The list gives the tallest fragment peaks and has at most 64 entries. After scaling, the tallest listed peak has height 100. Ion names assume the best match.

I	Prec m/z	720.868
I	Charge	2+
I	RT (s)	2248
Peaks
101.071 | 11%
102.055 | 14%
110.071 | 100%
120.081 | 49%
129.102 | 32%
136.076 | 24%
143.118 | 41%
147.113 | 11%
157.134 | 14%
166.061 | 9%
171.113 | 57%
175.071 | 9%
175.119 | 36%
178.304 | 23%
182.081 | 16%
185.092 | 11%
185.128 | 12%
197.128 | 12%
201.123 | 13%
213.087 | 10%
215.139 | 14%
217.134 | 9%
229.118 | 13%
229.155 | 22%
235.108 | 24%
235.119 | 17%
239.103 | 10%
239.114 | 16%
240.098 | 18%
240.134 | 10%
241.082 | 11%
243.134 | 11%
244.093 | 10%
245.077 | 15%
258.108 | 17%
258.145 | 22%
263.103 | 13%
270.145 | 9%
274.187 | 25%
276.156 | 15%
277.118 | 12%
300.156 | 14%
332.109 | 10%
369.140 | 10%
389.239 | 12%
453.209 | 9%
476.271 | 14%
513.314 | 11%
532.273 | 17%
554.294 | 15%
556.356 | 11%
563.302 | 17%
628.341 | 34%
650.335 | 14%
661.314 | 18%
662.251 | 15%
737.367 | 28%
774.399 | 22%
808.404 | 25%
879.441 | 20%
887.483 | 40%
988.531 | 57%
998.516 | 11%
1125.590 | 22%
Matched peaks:
* 110.07 = H immonium
* 988.53 = y8+
* 887.48 = y7+
* 175.12 = y1+
* 274.19 = y2+
* 1125.59 = y9+
* 774.40 = y6+
* 661.31 = y5+
* 532.27 = y4+
* 563.30 = y9++
* 554.29 = y9-H2O++
* 102.06 = E immonium
* 453.21 = b4+
* 175.07 = a2+
First choice: DSIHTLIEEEVR [confident]
Theoretical neutral mass: 1439.7256 Da; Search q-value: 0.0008; Protein's organism: Scylla paramamosain; Stretches of unproven order: D1-I3

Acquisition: The material is from Scylla paramamosain. Peptides were generated by digestion with trypsin. Measured on Orbitrap Fusion Lumos (HCD).